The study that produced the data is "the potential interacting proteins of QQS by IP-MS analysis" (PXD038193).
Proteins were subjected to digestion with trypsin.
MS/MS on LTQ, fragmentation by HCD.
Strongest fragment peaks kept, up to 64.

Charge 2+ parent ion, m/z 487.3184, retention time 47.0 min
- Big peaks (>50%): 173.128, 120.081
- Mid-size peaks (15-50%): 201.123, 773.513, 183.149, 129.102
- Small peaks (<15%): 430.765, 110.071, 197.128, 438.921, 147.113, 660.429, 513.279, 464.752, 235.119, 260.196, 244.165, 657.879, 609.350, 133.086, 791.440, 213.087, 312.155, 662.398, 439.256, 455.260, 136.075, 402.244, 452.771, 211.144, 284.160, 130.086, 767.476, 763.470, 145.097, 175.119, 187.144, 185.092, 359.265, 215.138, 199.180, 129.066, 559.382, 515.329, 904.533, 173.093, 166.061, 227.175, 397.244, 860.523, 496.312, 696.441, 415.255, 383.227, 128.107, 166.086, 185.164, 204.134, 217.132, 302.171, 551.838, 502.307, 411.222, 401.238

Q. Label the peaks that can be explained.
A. 147.113 is y1 +K; 260.196 is y2 +L; 359.265 is y3 +V; 559.382 is y5 +SI; 660.429 is y6 +T; 773.513 is y7 +L; 201.123 is b2 +SI; 415.255 is b4 +LT; 129.102 is y1-H2O; 130.086 is y1-NH3; 397.244 is b4-H2O; 173.128 is a2; 284.160 is internal LTS-H2O; 302.171 is internal LTS; 401.238 is internal TSIV

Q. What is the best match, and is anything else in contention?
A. SILTSIVLK 99%

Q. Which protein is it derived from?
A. Aspartokinase 1, chloroplastic (AK1, Q9LYU8), residues 389 to 397.

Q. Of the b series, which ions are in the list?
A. b2 and b4.

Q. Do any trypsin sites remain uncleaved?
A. No, none.

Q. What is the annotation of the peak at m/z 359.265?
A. The identity of the m/z 359.265 peak is y3: the last 3 residues (VLK), charge 1+.